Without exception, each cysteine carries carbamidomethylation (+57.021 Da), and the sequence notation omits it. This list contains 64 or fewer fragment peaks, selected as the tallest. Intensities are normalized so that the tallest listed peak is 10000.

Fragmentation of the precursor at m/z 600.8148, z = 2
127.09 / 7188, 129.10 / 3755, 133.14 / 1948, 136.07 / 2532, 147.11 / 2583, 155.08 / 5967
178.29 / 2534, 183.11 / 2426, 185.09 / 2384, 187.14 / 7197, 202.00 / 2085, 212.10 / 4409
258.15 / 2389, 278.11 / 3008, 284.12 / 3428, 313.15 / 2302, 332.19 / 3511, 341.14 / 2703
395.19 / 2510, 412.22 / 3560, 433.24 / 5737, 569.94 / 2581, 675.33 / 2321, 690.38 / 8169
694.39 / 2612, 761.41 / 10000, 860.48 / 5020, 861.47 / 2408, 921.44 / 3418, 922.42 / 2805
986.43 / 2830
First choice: GPGEVAGTVTGQK (near certain, 99%)
PTMs: none | Error: +0.4 ppm | Matched intensity: 56% | Backbone bonds with an ion: 8 of 12 | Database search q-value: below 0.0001 | Protein match: N(6)-adenosine-methyltransferase catalytic subunit METTL3 (METTL3, Q86U44) | Residues: 165-177 | Neutral mass: 1199.615 Da
Peak identities: 761.41 y8+; 690.38 y7+; 127.09 a2+; 155.08 b2+; 433.24 y4+; 860.48 y9+; 212.10 b3+; 129.10 y1-H2O+; 332.19 y3+; 284.12 PGE internal; 341.14 b4+; 147.11 y1+; 313.15 a4+

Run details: The sample was sourced from Homo sapiens. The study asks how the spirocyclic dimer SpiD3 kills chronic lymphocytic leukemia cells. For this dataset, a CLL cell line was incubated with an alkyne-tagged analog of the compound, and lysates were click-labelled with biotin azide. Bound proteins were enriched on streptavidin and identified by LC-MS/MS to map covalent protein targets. Experimental condition: strain: OSU-CLL; material: cells; treatment: alkyne-tagged analog 19; time: 2 h; extract: click-chemistry biotin azide streptavidin pull-down, tryptic digest. Proteolysis: trypsin. Run on Orbitrap Fusion Lumos, fragmented with HCD.